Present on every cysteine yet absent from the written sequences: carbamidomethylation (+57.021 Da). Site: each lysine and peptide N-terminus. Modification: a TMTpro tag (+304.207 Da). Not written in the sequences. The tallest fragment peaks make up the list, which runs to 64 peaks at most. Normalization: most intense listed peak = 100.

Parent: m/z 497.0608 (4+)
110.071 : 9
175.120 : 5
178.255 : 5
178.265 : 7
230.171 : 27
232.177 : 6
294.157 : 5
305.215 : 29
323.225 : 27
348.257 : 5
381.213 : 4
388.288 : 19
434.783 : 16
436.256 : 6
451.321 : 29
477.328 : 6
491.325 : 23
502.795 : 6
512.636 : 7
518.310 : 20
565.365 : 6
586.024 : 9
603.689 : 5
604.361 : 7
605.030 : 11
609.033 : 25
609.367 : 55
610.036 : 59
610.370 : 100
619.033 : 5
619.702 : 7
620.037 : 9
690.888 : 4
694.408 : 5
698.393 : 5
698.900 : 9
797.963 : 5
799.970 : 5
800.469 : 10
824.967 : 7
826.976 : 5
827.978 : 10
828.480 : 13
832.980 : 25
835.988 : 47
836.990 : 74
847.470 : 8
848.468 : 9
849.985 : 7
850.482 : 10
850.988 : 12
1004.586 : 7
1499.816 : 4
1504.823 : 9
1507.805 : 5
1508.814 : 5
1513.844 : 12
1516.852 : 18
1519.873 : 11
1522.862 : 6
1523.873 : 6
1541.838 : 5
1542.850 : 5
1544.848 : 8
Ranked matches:
#1 MKLPGRENK 0.90
PTMs: only the fixed ones
Formula: C69[13C]21H156N18[15N]6O22S
Monoisotopic mass: 1984.2073 Da
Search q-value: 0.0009
Source protein: Large ribosomal subunit protein eL18 (Rpl18, P35980)
Organism: Mus musculus
Residues whose order the peaks leave open: P4-R6
Peak annotations: y1 (451.32); y2 (565.37); y3 (694.41); y6 (1004.59); y6++ (502.80); b1 (436.26); b2++ (434.78); b3++ (491.33); whole tag (305.22)

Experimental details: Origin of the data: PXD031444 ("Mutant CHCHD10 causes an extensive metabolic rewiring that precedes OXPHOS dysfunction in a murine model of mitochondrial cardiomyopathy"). Species: Mus musculus. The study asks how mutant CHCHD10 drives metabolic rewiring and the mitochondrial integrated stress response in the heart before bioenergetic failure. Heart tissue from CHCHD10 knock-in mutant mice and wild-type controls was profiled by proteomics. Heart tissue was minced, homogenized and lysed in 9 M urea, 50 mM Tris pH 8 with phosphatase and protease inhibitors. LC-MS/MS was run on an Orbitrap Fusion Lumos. Sample conditions: material: heart. The protein sample was treated with trypsin for digestion. Setup: Orbitrap Fusion Lumos, HCD.